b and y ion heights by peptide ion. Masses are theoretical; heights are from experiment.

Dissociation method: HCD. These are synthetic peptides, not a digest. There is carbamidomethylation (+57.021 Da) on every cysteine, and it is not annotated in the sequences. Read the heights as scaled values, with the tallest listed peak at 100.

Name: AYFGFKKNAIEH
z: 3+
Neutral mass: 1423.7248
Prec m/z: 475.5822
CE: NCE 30
peak_mz,Height,Ion
156.08,44,y1
235.11,19,b2
285.12,13,y2
398.20,5,y3
420.24,7,y7^2
469.24,3,y4
493.77,8,y8^2
522.29,51,y9^2
583.28,7,y5
595.82,100,y10^2
677.35,13,y11^2
711.38,11,y6
839.47,4,y7

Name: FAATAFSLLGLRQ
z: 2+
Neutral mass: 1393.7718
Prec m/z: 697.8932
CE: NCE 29
peak_mz,Height,Ion
147.08,15,y1
219.11,72,b2
290.15,33,b3
303.18,15,y2
391.20,20,b4
462.23,17,b5
467.28,4,y8^2
473.28,63,y4
586.37,62,y5
588.84,3,y11^2
609.30,6,b6
624.36,1,y12^2
696.34,4,b7
699.45,49,y6
786.48,82,y7
809.42,3,b8
922.50,2,b9
933.55,100,y8
1004.59,53,y9
1105.64,46,y10
1176.67,41,y11
1247.71,8,y12
1248.71,7,b12

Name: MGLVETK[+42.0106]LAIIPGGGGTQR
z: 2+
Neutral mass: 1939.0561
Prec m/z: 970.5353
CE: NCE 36
peak_mz,Height,Ion
175.12,8,y1
189.07,12,b2
302.15,24,b3
303.18,1,y2
518.27,2,y5
530.26,2,b5
575.29,3,y6
632.31,4,y7
729.36,100,y8
801.42,2,b7
842.45,42,y9
914.50,2,b8
955.53,31,y10
985.54,3,b9
1026.57,57,y11
1139.65,38,y12
1309.76,12,y13
1410.81,13,y14
1539.85,10,y15

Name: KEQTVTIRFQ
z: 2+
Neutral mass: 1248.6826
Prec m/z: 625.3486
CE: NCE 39
peak_mz,Height,Ion
147.08,29,y1
258.14,31,b2
294.14,38,y2
386.20,14,b3
450.25,31,y3
478.78,10,b8^2
487.25,5,b4
563.33,29,y4
586.32,5,b5
664.38,100,y5
687.37,2,b6
763.45,62,y6
800.45,2,b7
864.49,88,y7
992.55,79,y8
1121.59,71,y9

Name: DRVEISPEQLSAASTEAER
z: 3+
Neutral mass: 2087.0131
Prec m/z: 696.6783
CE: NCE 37
peak_mz,Height,Ion
175.12,33,y1
272.14,3,b2
304.16,4,y2
350.68,3,b6^2
371.20,3,b3
375.20,19,y3
399.21,7,b7^2
463.73,6,b8^2
500.25,26,b4
504.24,11,y4
527.76,5,b9^2
584.30,6,b10^2
605.29,22,y5
613.33,40,b5
627.82,2,b11^2
692.32,55,y6
700.36,100,b6
763.36,67,y7
797.42,2,b7
834.40,52,y8
921.43,86,y9
926.46,66,b8
1034.51,23,y10
1054.52,58,b9
1162.57,4,y11
1167.60,3,b10
1254.63,2,b11

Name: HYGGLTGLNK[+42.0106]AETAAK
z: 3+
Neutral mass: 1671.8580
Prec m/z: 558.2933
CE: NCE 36
peak_mz,Height,Ion
145.10,1,y3^2
147.11,29,y1
218.15,35,y2
289.19,24,y3
301.13,49,b2
343.67,2,b7^2
358.15,7,b3
380.71,7,y7^2
390.23,48,y4
415.17,48,b4
437.74,5,y8^2
519.28,50,y5
528.26,42,b5
542.28,16,b10^2
590.31,100,y6
629.30,12,b6
686.33,92,b7
760.42,38,y7
799.41,23,b8
874.46,49,y8
913.45,22,b9
987.55,3,y9
1044.57,2,y10
1083.56,2,b10

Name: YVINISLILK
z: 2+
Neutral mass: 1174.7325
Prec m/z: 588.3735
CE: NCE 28
peak_mz,Height,Ion
147.11,4,y1
260.20,5,y2
263.14,50,b2
373.28,3,y3
376.22,5,b3
457.31,9,y8^2
486.36,3,y4
490.27,4,b4
573.40,16,y5
603.35,2,b5
686.48,13,y6
800.52,44,y7
913.61,100,y8
1012.68,7,y9

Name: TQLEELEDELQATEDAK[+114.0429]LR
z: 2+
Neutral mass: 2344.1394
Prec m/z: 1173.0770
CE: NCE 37
peak_mz,Height,Ion
175.12,24,y1
230.11,100,b2
288.20,9,y2
343.20,31,b3
472.24,16,b4
530.34,11,y3
601.28,10,b5
601.38,86,y4
714.37,3,b6
716.40,26,y5
843.41,3,b7
845.45,17,y6
946.50,33,y7
958.44,2,b8
1017.53,55,y8
1087.48,2,b9
1145.59,37,y9
1258.68,33,y10
1387.72,23,y11
1502.74,28,y12
1631.79,21,y13
1744.87,11,y14
1873.91,4,y15

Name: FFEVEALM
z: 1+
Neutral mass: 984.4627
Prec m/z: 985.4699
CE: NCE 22
peak_mz,Height,Ion
263.14,3,y2
295.14,6,b2
424.19,23,b3
463.22,5,y4
523.26,15,b4
562.29,7,y5
652.30,25,b5
691.33,3,y6
723.33,100,b6
836.42,83,b7

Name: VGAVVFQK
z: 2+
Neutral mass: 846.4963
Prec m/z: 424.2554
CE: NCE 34
peak_mz,Height,Ion
147.11,46,y1
157.10,78,b2
228.13,89,b3
261.16,3,y4^2
275.17,39,y2
327.20,36,b4
346.21,4,y6^2
422.24,91,y3
521.31,59,y4
620.38,25,y5
691.41,26,y6
748.44,100,y7

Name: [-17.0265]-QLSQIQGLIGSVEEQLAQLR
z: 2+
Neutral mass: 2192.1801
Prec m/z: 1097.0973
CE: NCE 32
peak_mz,Height,Ion
175.12,13,y1
225.12,5,b2
288.20,18,y2
312.16,9,b3
416.26,17,y3
440.21,61,b4
487.30,19,y4
553.30,48,b5
600.38,9,y5
681.36,10,b6
728.44,11,y6
738.38,87,b7
851.46,17,b8
857.48,12,y7
964.55,3,b9
986.53,23,y8
1021.57,1,b10
1085.59,13,y9
1172.63,16,y10
1229.65,100,y11
1342.73,44,y12
1455.82,7,y13
1512.84,33,y14
1640.90,12,y15
1753.98,1,y16

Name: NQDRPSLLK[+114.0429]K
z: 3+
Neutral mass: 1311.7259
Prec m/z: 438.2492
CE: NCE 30
peak_mz,Height,Ion
147.11,16,y1
243.11,8,b2
251.67,4,y3^2
257.62,1,b4^2
389.25,41,y2
400.26,5,y6^2
478.31,28,y7^2
502.33,39,y3
514.24,3,b4
535.82,100,y8^2
583.82,1,b9^2
599.85,42,y9^2
615.42,7,y4
698.32,3,b6
702.45,6,y5
799.50,7,y6
811.41,3,b7